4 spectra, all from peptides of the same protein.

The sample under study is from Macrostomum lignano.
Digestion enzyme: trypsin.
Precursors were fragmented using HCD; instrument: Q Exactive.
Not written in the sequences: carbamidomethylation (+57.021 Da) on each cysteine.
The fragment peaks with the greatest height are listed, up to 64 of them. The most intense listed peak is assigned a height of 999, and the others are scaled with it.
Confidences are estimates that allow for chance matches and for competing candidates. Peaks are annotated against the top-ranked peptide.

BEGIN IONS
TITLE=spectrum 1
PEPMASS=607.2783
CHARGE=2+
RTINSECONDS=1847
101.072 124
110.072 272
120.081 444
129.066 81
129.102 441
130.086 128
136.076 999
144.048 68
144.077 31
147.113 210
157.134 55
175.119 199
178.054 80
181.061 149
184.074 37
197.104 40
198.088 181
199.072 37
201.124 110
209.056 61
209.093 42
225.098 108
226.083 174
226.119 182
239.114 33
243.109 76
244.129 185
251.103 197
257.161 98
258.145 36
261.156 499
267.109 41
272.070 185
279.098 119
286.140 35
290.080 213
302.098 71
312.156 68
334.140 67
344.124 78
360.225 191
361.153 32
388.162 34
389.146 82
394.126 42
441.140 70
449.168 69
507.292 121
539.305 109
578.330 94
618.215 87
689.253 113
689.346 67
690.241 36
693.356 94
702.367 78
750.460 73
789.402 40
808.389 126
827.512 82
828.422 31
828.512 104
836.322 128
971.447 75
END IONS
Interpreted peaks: 101.072 (a1), 120.081 (Imm-F), 129.102 (y1-H2O), 130.086 (y1-NH3), 136.076 (Imm-Y), 147.113 (y1), 225.098 (b2-H2O), 226.083 (b2-NH3), 243.109 (b2), 244.129 (y2-NH3), 251.103 (internal-YD-CO), 261.156 (y2), 279.098 (internal-YD), 302.098 (internal-DDA), 334.140 (internal-DAF), 360.225 (y3), 388.162 (b3-H2O), 389.146 (b3-NH3), 394.126 (internal-YDD), 449.168 (internal-DDAF), 507.292 (y4), 578.330 (y5), 618.215 (b5-H2O), 689.253 (b6-H2O), 690.241 (b6-NH3), 693.356 (y6), 808.389 (y7), 836.322 (b7-H2O), 971.447 (y8)
Best candidate: QNYDDAFVNK 99%

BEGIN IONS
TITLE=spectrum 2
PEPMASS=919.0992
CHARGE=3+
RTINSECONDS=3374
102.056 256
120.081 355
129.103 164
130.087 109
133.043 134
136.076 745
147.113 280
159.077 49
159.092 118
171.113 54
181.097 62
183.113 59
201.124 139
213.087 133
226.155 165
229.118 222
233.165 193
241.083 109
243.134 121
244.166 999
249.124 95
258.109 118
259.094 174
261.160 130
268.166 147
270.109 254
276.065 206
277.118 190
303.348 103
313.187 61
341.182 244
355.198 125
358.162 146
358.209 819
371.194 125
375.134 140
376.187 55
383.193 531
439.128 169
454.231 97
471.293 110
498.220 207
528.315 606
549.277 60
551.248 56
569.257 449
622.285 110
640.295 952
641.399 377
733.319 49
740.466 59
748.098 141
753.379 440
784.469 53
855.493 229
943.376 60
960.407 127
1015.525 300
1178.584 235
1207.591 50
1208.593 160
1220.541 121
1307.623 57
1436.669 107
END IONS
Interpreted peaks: 102.056 (Imm-E), 120.081 (Imm-F), 129.103 (y1-H2O), 130.087 (y1-NH3), 133.043 (Imm-C(cam)), 136.076 (Imm-Y), 147.113 (y1), 159.077 (internal-GT), 171.113 (internal-LG), 201.124 (internal-EV-CO), 226.155 (y2-H2O), 229.118 (internal-EV), 233.165 (a2), 241.083 (internal-EE-H2O), 243.134 (internal-IE), 244.166 (y2), 259.094 (internal-EE), 261.160 (b2), 276.065 (internal-CD), 341.182 (y3-NH3), 358.162 (internal-EVE), 358.209 (y3), 375.134 (internal-CDV), 376.187 (b3), 439.128 (internal-YCD), 471.293 (y4), 528.315 (y5), 641.399 (y6), 733.319 (b6), 740.466 (y7), 855.493 (y8), 960.407 (b9-H2O), 1015.525 (y9), 1178.584 (y10), 1220.541 (b11), 1307.623 (y11), 1436.669 (y12)
Best candidate: LFDQDNSGTIEVEEYCDVLGLNPK 99%

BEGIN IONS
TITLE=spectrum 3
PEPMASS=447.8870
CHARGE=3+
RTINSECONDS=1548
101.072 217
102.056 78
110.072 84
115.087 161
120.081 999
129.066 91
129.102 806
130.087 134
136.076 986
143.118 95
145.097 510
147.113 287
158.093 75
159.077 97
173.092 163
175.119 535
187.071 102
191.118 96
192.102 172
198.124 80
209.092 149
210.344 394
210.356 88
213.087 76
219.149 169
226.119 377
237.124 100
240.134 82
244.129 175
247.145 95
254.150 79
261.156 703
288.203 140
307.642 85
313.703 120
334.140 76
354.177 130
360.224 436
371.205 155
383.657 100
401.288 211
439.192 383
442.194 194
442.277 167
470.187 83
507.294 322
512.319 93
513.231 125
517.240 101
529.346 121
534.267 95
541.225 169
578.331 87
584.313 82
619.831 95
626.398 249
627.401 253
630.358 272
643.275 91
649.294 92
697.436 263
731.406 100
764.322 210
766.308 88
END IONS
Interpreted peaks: 101.072 (Imm-Q), 120.081 (Imm-F), 129.102 (y1-H2O), 130.087 (y1-NH3), 136.076 (Imm-Y), 147.113 (y1), 240.134 (b2-NH3), 244.129 (y2-NH3), 254.150 (y4²⁺), 261.156 (y2), 334.140 (internal-DAF), 354.177 (b3-NH3), 360.224 (y3), 371.205 (b3), 507.294 (y4), 517.240 (b4-NH3), 534.267 (b4), 578.331 (y5), 649.294 (b5), 764.322 (b6)
Best candidate: KQNYDDAFVNK 99%

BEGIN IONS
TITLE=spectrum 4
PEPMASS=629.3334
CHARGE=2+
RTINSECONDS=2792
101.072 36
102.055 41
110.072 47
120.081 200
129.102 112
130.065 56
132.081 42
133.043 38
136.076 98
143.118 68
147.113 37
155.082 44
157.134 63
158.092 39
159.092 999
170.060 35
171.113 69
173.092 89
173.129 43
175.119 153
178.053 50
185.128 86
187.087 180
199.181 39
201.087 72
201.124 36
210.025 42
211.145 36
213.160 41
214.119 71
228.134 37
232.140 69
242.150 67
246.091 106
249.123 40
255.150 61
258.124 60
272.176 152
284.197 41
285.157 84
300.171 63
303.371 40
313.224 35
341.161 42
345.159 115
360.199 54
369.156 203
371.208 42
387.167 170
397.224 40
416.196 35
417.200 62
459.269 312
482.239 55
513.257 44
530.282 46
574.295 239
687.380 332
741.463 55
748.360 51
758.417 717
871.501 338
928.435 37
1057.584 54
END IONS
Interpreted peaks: 101.072 (Imm-Q), 102.055 (a1), 157.134 (internal-LA-CO), 158.092 (y1-NH3), 159.092 (Imm-W), 173.092 (a2), 175.119 (y1), 185.128 (internal-LA), 201.087 (b2), 228.134 (internal-VQ), 232.140 (y2), 258.124 (internal-AW), 272.176 (internal-WL-CO), 285.157 (internal-VQG), 300.171 (internal-WL), 360.199 (y3), 369.156 (b3-H2O), 371.208 (internal-AWL), 387.167 (b3), 459.269 (y4), 482.239 (b4-H2O), 574.295 (y5), 687.380 (y6), 758.417 (y7), 871.501 (y8), 1057.584 (y9)
Best candidate: EAWLAIDVQGR 99%

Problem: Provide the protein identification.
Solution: Uncharacterized protein (BOX15_Mlig012489g1, A0A267EPZ4).

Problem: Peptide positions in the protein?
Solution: EAWLAIDVQGR (6-16), KQNYDDAFVNK (30-40), QNYDDAFVNK (31-40), LFDQDNSGTIEVEEYCDVLGLNPK (44-67).

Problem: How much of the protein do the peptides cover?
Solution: Out of 172 residues, 46; that is 27%.